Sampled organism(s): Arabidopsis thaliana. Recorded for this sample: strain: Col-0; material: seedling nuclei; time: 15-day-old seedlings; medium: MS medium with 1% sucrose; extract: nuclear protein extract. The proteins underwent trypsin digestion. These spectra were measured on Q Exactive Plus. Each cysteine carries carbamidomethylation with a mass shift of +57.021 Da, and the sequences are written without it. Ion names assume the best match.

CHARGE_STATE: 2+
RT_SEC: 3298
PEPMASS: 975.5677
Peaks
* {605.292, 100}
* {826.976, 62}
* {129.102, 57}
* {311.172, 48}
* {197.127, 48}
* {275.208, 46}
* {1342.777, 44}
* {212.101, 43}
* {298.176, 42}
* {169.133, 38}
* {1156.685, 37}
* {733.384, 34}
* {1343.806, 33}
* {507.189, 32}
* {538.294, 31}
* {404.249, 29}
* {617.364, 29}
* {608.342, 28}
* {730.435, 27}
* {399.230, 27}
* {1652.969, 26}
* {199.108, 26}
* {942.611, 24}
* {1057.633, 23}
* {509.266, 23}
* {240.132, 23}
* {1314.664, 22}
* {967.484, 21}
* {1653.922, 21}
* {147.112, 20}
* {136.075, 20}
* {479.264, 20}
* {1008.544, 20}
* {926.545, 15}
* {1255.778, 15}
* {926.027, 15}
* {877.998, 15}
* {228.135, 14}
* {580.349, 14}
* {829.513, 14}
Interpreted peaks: 147.112 (y_1 +K), 275.208 (y_2 +K), 404.249 (y_3 +E), 617.364 (y_5 +NV), 730.435 (y_6 +I), 829.513 (y_7 +V), 942.611 (y_8 +L), 1057.633 (y_9 +D), 1156.685 (y_10 +V), 1255.778 (y_11 +V), 1342.777 (y_12 +S), 1652.969 (y_15 +PNV), 826.976 (y_15(2+)), 926.027 (y_17(2+) +PT), 197.127 (b_2 +VP), 298.176 (b_3 +T), 509.266 (b_5 +PN), 608.342 (b_6 +V), 1008.544 (b_10), 129.102 (y_1-18), 169.133 (a_2), 580.349 (a_6), 199.108 (internal-PT), 212.101 (internal-PN), 228.135 (internal-IN), 311.172 (internal-PNV)
ID: VPTPNVSVVDLVINVEKK (high)
Modified residues: none
Theoretical neutral mass: 1949.1197 Da
Intensity explained: 66%
Backbone bonds with an ion: 15 of 17
Precursor neutral mass: 1949.121 Da
Order taken from the database: P4-N5, N14-V15